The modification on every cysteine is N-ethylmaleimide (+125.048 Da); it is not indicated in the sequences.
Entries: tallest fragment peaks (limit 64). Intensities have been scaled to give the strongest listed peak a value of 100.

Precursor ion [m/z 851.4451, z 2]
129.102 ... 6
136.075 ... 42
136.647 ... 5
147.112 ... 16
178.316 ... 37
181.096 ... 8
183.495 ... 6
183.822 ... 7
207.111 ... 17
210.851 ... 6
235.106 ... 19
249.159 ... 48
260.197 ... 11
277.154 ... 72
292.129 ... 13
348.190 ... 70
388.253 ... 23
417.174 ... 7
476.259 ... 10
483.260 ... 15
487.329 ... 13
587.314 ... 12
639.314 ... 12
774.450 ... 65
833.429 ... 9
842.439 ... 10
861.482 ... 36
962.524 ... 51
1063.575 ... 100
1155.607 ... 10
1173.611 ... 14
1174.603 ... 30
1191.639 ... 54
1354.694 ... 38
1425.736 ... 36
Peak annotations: 1063.575 = y9, 277.154 = b2, 348.190 = b3, 774.450 = y6, 1191.639 = y10, 962.524 = y8, 249.159 = a2, 136.075 = imm(Y), 1354.694 = y11, 1425.736 = y12, 861.482 = y7, 1174.603 = y10-NH3, 388.253 = y3, 235.106 = internal YA, 207.111 = internal YA-CO, 147.112 = y1, 1173.611 = y10-H2O, 487.329 = y4, 292.129 = internal YQ, 587.314 = y10-H2O^2, 639.314 = b5, 260.197 = y2, 842.439 = precursor-H2O^2, 129.102 = y1-H2O
Rank 1: LYAYQTTSPW[+3.9949]VQIK (prob. 90%)
Formula: C80H120N18O23
Calculated monoisotopic mass: 1700.8774 Da
Matched intensity: 87%
Bonds covered: 11 of 13
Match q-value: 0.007
Observed mass: 1700.876 Da

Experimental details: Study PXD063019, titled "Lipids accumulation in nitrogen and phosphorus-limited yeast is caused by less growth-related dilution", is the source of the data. The study covers Yarrowia lipolytica and Rhodotorula toruloides. Sample conditions: strain: IFO0880; material: cells; method: label-free data-dependent acquisition, Orbitrap Fusion Lumos. Enzyme used for proteolysis: trypsin. Tandem mass spectra were obtained by HCD.